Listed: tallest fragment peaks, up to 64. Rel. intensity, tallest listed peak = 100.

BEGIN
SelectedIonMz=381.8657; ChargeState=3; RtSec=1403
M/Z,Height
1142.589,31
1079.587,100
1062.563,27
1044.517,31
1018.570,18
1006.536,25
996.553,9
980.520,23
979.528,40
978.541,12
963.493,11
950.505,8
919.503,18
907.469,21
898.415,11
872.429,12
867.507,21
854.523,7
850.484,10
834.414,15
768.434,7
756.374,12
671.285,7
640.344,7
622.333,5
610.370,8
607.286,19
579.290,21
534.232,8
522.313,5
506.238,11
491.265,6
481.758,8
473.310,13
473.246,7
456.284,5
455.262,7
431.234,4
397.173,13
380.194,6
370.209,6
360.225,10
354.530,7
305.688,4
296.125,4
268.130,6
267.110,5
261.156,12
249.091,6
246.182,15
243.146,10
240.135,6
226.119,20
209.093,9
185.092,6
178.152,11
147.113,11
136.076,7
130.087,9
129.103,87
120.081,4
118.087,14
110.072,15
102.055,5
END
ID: M[Oxidation]EKEHLNKV, 99%
Precursor error: -0.1 ppm
Share of listed intensity explained: 27%
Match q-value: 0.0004
Protein match: Kinesin-1 heavy chain (KIF5B, P33176)
Residues: 683-691
Protein's organism: Homo sapiens
Neutral mass: 1142.575 Da
Labelled peaks: imm(E) = 102.055, imm(H) = 110.072, y1 = 118.087, y2 = 246.182, a2 = 249.091, y5^2+ = 305.688, y3 = 360.225, y6^2+ = 370.209, internal EHL = 380.194, y4-17 = 456.284, y4 = 473.310, b5-64 = 607.286, y5 = 610.370, b5 = 671.285, b7-64 = 834.414, y7-17 = 850.484, y7 = 867.507, b7 = 898.415, y8-18 = 978.541, y8-17 = 979.528, y8 = 996.553

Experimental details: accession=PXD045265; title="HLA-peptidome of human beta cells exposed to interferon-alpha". Sample species: Homo sapiens. Conditions of this sample: strain: ECN90 beta-cell line; material: pancreatic beta cells; treatment: interferon-alpha; fraction: even HPLC fractions pool. Digestion: none; peptides measured without protease treatment. Mass spectrometer used: Q Exactive HF.